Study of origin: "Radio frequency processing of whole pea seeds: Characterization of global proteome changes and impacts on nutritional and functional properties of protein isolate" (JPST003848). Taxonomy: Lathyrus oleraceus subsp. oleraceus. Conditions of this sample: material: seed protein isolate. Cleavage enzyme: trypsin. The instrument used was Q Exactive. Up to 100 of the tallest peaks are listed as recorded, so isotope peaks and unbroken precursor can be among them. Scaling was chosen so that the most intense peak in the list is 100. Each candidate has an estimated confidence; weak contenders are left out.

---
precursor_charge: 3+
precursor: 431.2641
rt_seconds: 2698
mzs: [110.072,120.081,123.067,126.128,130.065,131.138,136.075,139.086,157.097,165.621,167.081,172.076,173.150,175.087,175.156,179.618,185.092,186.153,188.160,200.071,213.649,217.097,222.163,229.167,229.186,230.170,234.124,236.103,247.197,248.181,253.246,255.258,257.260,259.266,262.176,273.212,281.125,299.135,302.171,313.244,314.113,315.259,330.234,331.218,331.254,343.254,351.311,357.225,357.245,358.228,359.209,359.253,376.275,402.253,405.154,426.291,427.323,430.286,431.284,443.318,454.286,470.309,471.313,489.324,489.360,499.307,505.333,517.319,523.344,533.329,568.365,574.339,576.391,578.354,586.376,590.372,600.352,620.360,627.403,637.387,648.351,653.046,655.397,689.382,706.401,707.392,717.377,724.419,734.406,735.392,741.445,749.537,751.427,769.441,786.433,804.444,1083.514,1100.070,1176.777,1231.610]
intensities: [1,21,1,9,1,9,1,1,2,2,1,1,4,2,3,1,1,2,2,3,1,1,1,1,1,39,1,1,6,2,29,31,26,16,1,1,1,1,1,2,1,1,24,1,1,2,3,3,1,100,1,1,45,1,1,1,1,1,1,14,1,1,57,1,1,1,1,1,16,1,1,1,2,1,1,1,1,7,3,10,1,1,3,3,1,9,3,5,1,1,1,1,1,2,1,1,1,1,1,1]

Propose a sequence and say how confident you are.
[TMT6plex]-QLPSNFK[TMT6plex] [confident, 99%]

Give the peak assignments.
y1 376.275 | y2 523.344 | y2^2 262.176 | y3 637.387 | y4 724.419 | b1 358.228 | b2 471.313 | b3 568.365 | b4 655.397 | b5 769.441 | y1-NH3 359.253 | y2-H2O 505.333 | y3-NH3 620.360 | y4-H2O 706.401 | y4-NH3 707.392 | y5-NH3 804.444 | b2-NH3 454.286 | b5-H2O 751.427 | a1 330.234 | a2 443.318 | a4 627.403 | a5 741.445 | int(PS-CO) 157.097 | int(PS-H2O) 167.081 | int(PS) 185.092 | int(PSN-H2O) 281.125 | int(PSN) 299.135 | immonium F 120.081 | cleaved tag 230.170 | reporter 126.128 | reporter 131.138

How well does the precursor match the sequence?
By calculation the m/z is 431.2640, which means an error of +0.2 ppm.

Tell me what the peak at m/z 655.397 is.
m/z 655.397 = b4; the first 4 residues (QLPS), charge 1+.

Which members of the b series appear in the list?
b1, b2, b3, b4 and b5.